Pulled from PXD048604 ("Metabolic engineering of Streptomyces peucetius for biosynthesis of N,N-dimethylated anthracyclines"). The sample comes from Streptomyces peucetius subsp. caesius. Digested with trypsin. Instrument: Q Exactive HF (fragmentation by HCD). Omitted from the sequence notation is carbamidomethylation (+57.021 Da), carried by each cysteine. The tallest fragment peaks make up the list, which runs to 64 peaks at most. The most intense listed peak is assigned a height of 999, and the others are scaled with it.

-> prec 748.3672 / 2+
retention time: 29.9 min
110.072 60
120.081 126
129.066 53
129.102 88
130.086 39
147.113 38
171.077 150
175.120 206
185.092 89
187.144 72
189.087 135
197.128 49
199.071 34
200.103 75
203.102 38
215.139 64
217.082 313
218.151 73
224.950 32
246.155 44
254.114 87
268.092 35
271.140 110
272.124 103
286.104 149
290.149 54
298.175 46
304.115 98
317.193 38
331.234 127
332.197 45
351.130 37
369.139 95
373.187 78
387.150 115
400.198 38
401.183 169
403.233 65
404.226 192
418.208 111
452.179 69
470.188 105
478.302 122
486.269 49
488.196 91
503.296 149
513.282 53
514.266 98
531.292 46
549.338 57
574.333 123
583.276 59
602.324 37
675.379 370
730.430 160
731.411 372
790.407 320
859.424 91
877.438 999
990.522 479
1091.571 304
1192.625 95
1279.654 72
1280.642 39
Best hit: TDSTTLSDTAVSAAR
Chance of being right: 0.99
Other candidates: none in contention
Modifications: none
Error: +2.4 ppm
Intensity explained: 60%
Bond coverage: 13 of 14
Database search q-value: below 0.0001
Protein: DNA topoisomerase 1 (topA, A0ABY6I9D3)
Protein positions: 337-351
Taxon: Streptomyces peucetius
Precursor neutral mass: 1494.720 Da
Order not shown by the fragments: T1-D2
Identified fragments: 175.120 = y1; 185.092 = TT-18 internal; 187.144 = TL-28 internal; 189.087 = a2; 197.128 = TL-18 internal; 199.071 = b2-18; 203.102 = TT internal; 215.139 = TL internal; 217.082 = b2; 246.155 = y2; 286.104 = b3-18; 304.115 = b3; 317.193 = y3; 387.150 = b4-18; 404.226 = y4; 486.269 = y5-17; 488.196 = b5-18; 503.296 = y5; 574.333 = y6; 675.379 = y7; 790.407 = y8; 859.424 = y9-18; 877.438 = y9; 990.522 = y10; 1091.571 = y11; 1192.625 = y12; 1279.654 = y13